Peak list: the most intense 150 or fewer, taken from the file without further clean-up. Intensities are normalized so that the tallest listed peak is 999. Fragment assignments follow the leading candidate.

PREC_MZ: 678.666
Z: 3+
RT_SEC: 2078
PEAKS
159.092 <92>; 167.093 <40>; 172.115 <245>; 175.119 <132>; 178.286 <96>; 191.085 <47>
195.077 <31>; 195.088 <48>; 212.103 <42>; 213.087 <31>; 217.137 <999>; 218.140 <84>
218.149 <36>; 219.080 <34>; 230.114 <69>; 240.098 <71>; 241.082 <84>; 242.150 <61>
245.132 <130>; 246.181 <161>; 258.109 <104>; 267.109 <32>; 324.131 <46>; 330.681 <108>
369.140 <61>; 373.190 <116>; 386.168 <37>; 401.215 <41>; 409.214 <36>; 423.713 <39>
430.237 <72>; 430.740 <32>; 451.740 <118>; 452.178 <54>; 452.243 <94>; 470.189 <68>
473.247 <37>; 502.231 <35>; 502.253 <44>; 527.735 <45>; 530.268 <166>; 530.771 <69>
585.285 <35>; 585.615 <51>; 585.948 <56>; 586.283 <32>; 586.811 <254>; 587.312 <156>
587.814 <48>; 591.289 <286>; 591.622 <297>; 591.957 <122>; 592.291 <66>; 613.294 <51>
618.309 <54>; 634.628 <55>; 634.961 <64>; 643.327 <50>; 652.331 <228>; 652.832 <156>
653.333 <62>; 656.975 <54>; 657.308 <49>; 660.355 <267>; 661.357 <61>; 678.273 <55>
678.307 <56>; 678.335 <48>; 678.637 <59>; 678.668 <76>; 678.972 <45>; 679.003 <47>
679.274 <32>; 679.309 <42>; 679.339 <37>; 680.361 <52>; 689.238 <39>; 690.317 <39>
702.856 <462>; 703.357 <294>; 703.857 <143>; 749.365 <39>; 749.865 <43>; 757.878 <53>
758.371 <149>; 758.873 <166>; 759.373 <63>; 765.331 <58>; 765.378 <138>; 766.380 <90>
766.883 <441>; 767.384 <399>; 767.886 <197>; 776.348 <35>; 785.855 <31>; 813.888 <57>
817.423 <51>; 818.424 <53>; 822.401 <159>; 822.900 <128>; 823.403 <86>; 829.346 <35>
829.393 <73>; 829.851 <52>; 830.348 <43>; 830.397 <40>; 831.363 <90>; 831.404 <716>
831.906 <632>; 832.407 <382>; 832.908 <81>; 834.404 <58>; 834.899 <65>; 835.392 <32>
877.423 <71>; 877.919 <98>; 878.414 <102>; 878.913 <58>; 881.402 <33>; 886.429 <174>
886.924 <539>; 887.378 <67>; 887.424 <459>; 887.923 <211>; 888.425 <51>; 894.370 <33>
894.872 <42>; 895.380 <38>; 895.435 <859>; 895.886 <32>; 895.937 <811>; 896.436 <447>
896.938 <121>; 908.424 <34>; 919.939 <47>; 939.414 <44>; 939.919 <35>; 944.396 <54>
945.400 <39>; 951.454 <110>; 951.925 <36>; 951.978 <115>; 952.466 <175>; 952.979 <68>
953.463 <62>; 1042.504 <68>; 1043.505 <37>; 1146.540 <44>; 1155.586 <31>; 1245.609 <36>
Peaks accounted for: y1 +R at 175.12; y6 at 660.36; y6++ at 330.68; y8++ +AD at 423.71; y9++ +V at 473.25; y10++ +N at 530.27; y11++ +L at 586.81; y12++ +M at 652.33; y13++ +T at 702.86; y14++ +Q at 766.88; y15++ +E at 831.40; y16++ +Q at 895.44; y17++ +I at 951.98; b2 +MI at 245.13; b3 +Q at 373.19; b4 +E at 502.23; y6-NH3 at 643.33; y8-NH3 at 829.39; y10-NH3 at 1042.50; y11-NH3 at 1155.59; y14-H2O++ at 757.88; y14-NH3++ at 758.37; y15-H2O++ at 822.40; y16-H2O++ at 886.43; y16-NH3++ at 886.92; a2 at 217.14; precursor+++ at 678.67; internal QT-H2O at 212.10; internal QT at 230.11; internal QE-H2O at 240.10; internal IQ at 242.15; internal QE at 258.11; internal QEQ at 386.17; a2 M+1 at 218.14; y10++ M+1 at 530.77; y11++ M+1 at 587.31; y11++ M+2 at 587.81; y12++ M+1 at 652.83; y12++ M+2 at 653.33; y6 M+1 at 661.36; precursor+++ M+1 at 679.00; precursor+++ M+2 at 679.34; y13++ M+1 at 703.36; y13++ M+2 at 703.86; y14-NH3++ M+1 at 758.87; y14-NH3++ M+2 at 759.37; y14++ M+1 at 767.38; y14++ M+2 at 767.89; y15-H2O++ M+1 at 822.90; y15-H2O++ M+2 at 823.40; y8-NH3 M+1 at 830.40; y15++ M+1 at 831.91; y15++ M+2 at 832.41; y15++ M+3 at 832.91; y16-NH3++ M+1 at 887.42; y16-NH3++ M+2 at 887.92; y16-NH3++ M+3 at 888.43; y16++ M+1 at 895.94; y16++ M+2 at 896.44; y16++ M+3 at 896.94; y10-NH3 M+1 at 1043.51
Assignment: MIQEQTMLNVADNSGARR
Chance of being right: 99%
Other contenders: none
Share of listed intensity explained: 68%
Organism: Escherichia coli
Measured neutral mass: 2032.976 Da

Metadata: Organism of origin: Escherichia coli. Sample conditions: run type: fraction series; strain: K12; material: affinity pull-down eluate from cell lysate; genotype: SPA-tagged yacL; treatment: anti-FLAG pull-down, bait YacL; extract: sulfo-SDA crosslinked tryptic peptides, peptide size exclusion fraction; fraction: SEC fraction 09. The digest was prepared with trypsin. Measurements were performed with Orbitrap Fusion Lumos as the instrument.